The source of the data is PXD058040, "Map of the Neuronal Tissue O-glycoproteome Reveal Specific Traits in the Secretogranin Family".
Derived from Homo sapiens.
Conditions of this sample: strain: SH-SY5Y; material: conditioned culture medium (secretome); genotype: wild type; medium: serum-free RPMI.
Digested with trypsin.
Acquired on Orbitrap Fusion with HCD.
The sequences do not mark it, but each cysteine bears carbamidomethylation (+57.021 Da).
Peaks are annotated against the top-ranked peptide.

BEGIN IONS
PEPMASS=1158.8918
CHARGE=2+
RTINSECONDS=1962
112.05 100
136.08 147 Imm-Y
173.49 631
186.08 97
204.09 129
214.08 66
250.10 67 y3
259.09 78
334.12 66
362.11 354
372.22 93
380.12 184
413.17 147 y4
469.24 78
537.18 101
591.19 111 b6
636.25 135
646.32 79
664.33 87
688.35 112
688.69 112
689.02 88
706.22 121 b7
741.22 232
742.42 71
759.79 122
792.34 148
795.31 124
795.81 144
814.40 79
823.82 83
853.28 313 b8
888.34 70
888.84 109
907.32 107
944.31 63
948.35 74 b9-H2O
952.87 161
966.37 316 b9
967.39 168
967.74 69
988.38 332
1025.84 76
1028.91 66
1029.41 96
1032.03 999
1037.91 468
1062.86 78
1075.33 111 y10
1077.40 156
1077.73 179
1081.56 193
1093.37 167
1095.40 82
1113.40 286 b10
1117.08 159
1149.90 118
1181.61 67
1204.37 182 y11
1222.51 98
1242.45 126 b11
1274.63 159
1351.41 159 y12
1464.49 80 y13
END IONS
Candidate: DSGSDEDFLM[Oxidation]EDDDDSDYGSS [highly likely]
Formula: C90H125N21O49S; Mass error: +1.5 ppm; Share of listed intensity explained: 22%; Source protein: Nuclear ubiquitous casein and cyclin-dependent kinase substrate 1 (NUCKS1, Q9H1E3); Protein positions: 129-149; Organism: Homo sapiens; Neutral mass: 2315.769 Da